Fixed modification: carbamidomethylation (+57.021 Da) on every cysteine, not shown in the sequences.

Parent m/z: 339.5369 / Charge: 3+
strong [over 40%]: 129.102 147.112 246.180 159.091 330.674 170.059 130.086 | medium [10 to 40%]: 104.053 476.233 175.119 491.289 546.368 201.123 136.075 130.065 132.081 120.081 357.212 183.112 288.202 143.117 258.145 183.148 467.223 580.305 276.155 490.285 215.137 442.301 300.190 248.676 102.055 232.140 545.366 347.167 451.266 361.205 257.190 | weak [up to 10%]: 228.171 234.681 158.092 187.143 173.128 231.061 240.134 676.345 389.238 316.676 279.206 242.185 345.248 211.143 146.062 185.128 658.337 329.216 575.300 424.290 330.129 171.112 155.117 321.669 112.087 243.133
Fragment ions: 147.112: y1; 246.180: y2; 361.205: y3; 476.233: y4; 575.300: y5; 676.345: y6; 242.185: b2; 442.301: b4; 129.102: y1-H2O; 130.086: y1-NH3; 228.171: y2-H2O; 658.337: y6-H2O; 424.290: b4-H2O; 300.190: internal-VTV; 329.216: internal-KVT; 330.129: internal-VDD
Candidates:
1) LKVTVDDVK	very strong, 99%
Chemical formula: C45H81N11O15
Precursor error: -2.4 ppm
Matched intensity: 35%
Cleavages seen: 7 of 8
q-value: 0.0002
Observed mass: 1015.589 Da

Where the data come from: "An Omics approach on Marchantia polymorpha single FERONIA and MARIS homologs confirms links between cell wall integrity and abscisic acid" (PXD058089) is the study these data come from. The analysed material came from Marchantia polymorpha. Conditions of this sample: run type: fraction series; material: thallus with rhizoids; pooled conditions: Tak-1, Tak-2, Mpfer-1, Mpmri-1; extract: strong cation exchange fractionation; fraction: SCX fraction 7. Proteolysis: trypsin. How were the spectra acquired? On Q Exactive Plus, using HCD.